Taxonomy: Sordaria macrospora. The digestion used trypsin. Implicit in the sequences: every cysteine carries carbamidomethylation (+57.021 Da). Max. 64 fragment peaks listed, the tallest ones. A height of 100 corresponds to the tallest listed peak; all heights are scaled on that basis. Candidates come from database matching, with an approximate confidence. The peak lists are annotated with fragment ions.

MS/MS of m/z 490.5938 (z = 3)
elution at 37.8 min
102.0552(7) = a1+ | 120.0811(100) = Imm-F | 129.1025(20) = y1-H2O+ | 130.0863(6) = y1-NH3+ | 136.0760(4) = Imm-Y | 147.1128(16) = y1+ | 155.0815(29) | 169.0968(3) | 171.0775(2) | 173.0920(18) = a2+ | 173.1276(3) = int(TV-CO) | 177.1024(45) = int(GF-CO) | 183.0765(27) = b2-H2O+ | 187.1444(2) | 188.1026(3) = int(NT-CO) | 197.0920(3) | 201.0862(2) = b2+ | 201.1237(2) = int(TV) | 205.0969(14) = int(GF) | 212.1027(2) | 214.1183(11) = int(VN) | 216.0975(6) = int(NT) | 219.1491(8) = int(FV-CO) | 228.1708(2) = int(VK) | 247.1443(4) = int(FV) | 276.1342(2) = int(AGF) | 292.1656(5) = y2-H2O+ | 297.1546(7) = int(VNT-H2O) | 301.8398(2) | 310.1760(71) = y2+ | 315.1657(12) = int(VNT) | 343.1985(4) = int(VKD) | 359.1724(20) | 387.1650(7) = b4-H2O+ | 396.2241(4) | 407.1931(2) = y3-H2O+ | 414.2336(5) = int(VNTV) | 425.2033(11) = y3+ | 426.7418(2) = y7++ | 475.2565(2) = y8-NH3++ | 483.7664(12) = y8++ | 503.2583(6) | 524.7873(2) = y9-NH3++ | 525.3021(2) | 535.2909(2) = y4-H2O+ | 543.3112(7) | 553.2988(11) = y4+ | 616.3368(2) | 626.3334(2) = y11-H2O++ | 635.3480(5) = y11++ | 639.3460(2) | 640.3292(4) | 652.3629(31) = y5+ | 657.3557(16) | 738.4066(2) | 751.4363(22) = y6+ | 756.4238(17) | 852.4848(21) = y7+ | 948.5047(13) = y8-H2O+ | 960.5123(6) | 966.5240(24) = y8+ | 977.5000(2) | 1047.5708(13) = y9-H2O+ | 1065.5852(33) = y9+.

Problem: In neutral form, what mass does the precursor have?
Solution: 1468.760 Da, obtained as 3 × (m/z − 1.00728).

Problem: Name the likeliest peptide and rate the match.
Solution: EAGFVNTVVKDYK [almost certain, 99%]

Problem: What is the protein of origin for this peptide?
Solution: S-adenosyl-L-methionine-dependent methyltransferase (SMACR_09840, A0A8S8Z961), residues 251 to 263.

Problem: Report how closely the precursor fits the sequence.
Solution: theoretical_mz=490.5927; error=+2.3 ppm.

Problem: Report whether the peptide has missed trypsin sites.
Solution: Count: 1. Location: after K10.

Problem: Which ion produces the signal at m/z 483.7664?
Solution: What appears at m/z 483.7664 is y8++, namely the last 8 residues (NTVVKDYK), charge 2+.